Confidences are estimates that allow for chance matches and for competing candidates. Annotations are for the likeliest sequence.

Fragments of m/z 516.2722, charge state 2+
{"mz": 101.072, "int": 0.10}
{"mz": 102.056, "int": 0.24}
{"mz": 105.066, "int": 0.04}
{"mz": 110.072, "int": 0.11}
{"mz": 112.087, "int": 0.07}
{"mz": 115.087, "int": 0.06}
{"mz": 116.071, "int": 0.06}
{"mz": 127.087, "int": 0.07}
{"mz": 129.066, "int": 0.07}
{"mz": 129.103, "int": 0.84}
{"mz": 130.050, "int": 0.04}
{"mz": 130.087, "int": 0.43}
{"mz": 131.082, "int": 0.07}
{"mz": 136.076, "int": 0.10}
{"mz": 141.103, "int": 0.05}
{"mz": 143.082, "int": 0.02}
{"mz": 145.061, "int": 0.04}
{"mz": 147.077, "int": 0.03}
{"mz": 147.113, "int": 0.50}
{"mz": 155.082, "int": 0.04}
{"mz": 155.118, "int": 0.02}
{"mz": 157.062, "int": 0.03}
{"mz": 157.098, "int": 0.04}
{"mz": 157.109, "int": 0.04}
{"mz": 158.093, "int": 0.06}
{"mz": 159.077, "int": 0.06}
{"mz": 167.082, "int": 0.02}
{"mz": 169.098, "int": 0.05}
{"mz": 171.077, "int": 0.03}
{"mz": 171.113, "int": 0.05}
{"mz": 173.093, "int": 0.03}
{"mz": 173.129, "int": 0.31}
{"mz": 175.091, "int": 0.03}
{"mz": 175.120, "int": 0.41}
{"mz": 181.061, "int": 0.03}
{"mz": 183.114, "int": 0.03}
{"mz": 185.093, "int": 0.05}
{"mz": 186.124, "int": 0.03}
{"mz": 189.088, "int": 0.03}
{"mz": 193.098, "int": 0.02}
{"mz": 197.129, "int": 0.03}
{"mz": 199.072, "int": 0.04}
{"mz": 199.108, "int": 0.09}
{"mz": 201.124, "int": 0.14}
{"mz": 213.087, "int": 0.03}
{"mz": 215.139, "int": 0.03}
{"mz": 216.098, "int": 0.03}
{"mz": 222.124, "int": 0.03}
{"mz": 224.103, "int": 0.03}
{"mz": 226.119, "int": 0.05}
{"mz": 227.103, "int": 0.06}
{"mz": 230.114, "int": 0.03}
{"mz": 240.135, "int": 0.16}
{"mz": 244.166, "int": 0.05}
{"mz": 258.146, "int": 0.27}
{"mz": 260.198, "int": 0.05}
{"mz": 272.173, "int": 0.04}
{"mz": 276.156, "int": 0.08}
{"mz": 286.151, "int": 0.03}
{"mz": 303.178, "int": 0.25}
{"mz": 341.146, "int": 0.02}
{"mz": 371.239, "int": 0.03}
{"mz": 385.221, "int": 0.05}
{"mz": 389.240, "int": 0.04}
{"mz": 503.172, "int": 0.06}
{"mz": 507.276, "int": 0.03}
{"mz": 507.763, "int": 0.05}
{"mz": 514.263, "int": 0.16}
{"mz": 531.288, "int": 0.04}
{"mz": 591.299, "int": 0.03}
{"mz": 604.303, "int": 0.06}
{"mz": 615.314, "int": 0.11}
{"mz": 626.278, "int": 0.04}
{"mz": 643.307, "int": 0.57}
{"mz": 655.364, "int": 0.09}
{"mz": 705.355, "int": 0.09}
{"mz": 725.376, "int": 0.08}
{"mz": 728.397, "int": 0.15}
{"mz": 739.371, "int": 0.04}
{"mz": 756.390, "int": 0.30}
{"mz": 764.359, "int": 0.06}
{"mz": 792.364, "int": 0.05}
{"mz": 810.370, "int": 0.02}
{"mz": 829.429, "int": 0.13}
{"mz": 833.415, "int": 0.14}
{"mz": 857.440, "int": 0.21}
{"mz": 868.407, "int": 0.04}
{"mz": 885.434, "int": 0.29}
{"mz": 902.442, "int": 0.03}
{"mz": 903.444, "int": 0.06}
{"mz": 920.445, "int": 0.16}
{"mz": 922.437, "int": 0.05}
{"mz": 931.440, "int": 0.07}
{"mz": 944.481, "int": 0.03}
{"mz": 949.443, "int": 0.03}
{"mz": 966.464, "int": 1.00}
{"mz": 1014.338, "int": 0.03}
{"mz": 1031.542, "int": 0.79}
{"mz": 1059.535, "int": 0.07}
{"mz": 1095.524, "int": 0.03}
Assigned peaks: {"102.056": "imm. E", "112.087": "imm. R-17", "129.103": "y1-18", "130.087": "y1-17", "147.113": "y1", "258.146": "y2-18", "276.156": "y2", "385.221": "b3", "389.240": "y3", "507.763": "precursor-17^2", "514.263": "b4", "615.314": "a5", "626.278": "b5-17", "643.307": "b5", "728.397": "a6", "739.371": "b6-17", "756.390": "b6", "857.440": "a7", "868.407": "b7-17", "885.434": "b7", "1031.542": "precursor"}
Best hit: RVEEELEK, 75%
Neutral mass: 1030.530 Da

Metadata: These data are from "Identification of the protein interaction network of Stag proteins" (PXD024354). Origin (species): Homo sapiens. Recorded for this sample: strain: HCT116 RAD21-mAID-mClover OsTIR1; material: chromatin-bound protein immunoprecipitate. The digesting enzyme was trypsin. Run on Q Exactive. Where isotope peaks gave a fragment's charge, it was converted to its singly charged m/z.